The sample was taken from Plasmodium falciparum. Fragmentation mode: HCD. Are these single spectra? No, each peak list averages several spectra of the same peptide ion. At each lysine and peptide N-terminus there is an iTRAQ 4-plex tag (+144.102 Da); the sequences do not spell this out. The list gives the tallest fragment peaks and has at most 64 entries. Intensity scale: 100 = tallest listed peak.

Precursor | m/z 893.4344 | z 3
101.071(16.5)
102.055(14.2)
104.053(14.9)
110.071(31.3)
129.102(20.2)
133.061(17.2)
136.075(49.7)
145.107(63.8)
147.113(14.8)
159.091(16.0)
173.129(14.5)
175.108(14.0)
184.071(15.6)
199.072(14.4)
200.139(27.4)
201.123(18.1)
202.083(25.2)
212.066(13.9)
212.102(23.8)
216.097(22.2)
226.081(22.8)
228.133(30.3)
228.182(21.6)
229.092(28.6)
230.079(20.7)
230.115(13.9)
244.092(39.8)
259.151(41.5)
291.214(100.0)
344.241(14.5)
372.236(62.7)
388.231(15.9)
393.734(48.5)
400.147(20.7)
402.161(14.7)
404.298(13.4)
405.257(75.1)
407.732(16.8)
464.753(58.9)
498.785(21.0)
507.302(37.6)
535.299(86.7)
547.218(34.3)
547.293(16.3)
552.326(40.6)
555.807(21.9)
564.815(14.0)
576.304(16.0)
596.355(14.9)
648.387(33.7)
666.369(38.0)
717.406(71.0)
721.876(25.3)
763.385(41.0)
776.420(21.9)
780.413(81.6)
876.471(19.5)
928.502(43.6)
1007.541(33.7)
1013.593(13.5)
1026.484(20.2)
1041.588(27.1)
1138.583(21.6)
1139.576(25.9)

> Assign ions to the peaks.
291.214 → y1 +K
405.257 → y2 +N
552.326 → y3 +F
666.369 → y4 +N
780.413 → y5 +N
1007.541 → y7 +NI
1138.583 → y8 +M
259.151 → b1 +N
372.236 → b2 +I
535.299 → b3 +Y
648.387 → b4 +L
1026.484 → b7 +S[+79.9663]PN
1139.576 → b8 +I
388.231 → y2-17
763.385 → y5-17
876.471 → y6-17
717.406 → b5-98
928.502 → b7-98
1041.588 → b8-98
344.241 → a2
507.302 → a3
173.129 → int(IS-28)
200.139 → int(NI-28)
201.123 → int(IS)
212.102 → int(PN)
216.097 → int(NE-28)
226.081 → int(NE-18)
228.133 → int(NI)
229.092 → int(NN)
244.092 → int(NE)
402.161 → int(SANE)
102.055 → imm E
104.053 → imm M
136.075 → imm Y
145.107 → cleaved tag

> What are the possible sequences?
NIYLS[+79.9663]PNISANEMNINNFNK (0.99)